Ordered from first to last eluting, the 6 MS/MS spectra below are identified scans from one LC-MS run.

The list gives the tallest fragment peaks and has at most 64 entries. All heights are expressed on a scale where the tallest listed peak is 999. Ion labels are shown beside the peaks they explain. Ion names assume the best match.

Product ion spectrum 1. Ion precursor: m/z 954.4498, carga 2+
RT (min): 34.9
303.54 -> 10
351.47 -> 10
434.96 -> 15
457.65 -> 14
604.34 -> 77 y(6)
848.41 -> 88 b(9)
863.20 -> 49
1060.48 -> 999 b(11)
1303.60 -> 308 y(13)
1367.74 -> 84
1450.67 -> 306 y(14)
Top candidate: LASDAFGSVPDEDAATSVR
P(correct): 0.90
Molecular formula: C80H126N22O32
Theoretical neutral mass: 1906.8908 Da
Backbone bonds with an ion: 5 of 18
From protein: mitochondrial processing peptidase (CHLRE_12g523850v5, A8J5P7)
Residues: 257-275
Taxon: Chlamydomonas reinhardtii

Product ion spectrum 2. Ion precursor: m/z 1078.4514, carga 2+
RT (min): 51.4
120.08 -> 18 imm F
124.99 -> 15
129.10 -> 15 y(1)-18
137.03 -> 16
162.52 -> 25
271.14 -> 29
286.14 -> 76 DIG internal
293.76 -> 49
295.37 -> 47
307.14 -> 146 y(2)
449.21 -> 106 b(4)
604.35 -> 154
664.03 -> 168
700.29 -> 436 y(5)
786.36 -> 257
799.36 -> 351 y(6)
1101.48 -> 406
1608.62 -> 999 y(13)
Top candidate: YDIGVFSNC(cam)EGDVETYC(cam)K
P(correct): 0.90
Molecular formula: C92H134N22O34S2
Theoretical neutral mass: 2154.8874 Da
Backbone bonds with an ion: 5 of 17
From protein: Golgi apparatus protein 1 (CHLRE_01g005050v5, A8JFZ2)
Residues: 663-680
Taxon: Chlamydomonas reinhardtii

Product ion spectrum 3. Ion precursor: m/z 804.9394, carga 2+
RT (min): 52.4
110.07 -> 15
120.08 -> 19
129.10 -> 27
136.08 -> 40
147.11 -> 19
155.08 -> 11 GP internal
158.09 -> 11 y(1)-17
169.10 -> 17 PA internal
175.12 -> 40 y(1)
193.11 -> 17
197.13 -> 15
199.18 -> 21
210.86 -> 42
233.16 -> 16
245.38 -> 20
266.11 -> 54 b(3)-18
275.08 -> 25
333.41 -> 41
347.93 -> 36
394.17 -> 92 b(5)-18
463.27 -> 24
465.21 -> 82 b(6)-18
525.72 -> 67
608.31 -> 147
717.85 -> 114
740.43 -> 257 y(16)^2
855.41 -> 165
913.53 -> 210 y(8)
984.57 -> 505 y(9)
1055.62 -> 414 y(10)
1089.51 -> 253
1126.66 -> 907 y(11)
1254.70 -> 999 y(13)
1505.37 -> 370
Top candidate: EGPAGAAAAEQVVLLGR
P(correct): 0.90
Molecular formula: C69H117N21O23
Theoretical neutral mass: 1607.8631 Da
Backbone bonds with an ion: 7 of 16
From protein: Conserved oligomeric Golgi complex subunit 1 (CHLRE_14g628050v5, A0A2K3CYI1)
Residues: 854-870
Taxon: Chlamydomonas reinhardtii

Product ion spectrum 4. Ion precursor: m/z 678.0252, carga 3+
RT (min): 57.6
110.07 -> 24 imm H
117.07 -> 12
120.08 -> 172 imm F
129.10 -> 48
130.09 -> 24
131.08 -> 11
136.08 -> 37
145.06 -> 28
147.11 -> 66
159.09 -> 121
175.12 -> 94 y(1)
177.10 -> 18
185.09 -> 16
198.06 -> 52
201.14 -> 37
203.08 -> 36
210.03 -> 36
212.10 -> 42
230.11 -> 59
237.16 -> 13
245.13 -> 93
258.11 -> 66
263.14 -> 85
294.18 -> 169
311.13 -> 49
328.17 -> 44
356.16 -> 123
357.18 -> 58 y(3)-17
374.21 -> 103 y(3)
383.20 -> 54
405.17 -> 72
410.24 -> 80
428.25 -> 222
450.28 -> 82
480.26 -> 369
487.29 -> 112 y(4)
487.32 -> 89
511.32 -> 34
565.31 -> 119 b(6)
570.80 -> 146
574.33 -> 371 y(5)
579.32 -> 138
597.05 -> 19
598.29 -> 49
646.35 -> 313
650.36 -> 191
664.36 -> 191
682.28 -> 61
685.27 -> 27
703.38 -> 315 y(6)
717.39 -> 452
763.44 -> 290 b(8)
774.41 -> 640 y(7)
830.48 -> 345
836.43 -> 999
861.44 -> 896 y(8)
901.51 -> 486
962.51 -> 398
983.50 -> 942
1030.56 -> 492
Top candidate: IGAVHSVVFGGFSAESLAQR
P(correct): 0.90
Molecular formula: C91H142N26O27
Theoretical neutral mass: 2031.0538 Da
Backbone bonds with an ion: 9 of 19
From protein: acetate--CoA ligase (CHLRE_01g055408v5, A8JCQ8)
Residues: 201-220
Taxon: Chlamydomonas reinhardtii

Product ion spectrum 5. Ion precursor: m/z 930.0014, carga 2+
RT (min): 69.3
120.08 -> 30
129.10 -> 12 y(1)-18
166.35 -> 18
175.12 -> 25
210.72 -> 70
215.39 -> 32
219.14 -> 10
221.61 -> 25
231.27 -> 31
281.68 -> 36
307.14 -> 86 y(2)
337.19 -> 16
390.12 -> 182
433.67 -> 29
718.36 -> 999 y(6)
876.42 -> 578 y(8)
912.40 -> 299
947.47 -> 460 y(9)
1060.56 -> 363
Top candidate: VSLGLETVLAGTPSNIC(cam)K
P(correct): 0.90
Molecular formula: C80H139N21O27S
Theoretical neutral mass: 1857.9870 Da
Backbone bonds with an ion: 4 of 17
From protein: Pyruvate kinase (CHLRE_12g533550v5, A8IVR6)
Residues: 2-19
Taxon: Chlamydomonas reinhardtii

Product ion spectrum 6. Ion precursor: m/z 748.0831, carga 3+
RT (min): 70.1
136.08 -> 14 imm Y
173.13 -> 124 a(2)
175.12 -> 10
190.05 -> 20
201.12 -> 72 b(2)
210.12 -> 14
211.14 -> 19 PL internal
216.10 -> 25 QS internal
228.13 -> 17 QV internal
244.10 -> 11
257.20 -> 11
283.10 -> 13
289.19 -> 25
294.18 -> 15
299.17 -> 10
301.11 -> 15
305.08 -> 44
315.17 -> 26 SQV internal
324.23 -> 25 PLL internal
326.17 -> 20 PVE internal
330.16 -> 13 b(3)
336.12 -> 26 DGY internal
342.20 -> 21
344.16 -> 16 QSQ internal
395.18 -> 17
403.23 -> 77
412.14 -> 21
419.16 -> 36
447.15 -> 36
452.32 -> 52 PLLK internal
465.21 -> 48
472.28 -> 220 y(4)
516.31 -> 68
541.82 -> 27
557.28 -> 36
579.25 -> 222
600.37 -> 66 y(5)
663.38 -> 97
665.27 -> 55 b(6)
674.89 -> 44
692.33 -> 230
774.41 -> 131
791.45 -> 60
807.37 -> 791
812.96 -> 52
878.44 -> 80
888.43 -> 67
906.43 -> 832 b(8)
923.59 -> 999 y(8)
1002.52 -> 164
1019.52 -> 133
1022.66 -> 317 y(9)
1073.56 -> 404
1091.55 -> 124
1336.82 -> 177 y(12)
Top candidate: SLEDGYLQSQVVPLLKPVEK
P(correct): 0.90
Molecular formula: C102H168N24O32
Theoretical neutral mass: 2241.2256 Da
Backbone bonds with an ion: 8 of 19
From protein: Uncharacterized protein (CHLRE_17g701700v5, A8IQB8)
Residues: 72-91
Taxon: Chlamydomonas reinhardtii

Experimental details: Sample source (organism): Chlamydomonas reinhardtii. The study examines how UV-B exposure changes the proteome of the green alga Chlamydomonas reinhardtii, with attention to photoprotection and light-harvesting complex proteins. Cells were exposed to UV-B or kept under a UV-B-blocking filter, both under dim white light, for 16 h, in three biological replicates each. Sample conditions: material: cells, membrane-enriched pellet; treatment: control (UV-B blocked); time: 16 h; medium: High Salt Medium. The protein sample was treated with trypsin for digestion. Instrument: Q Exactive HF.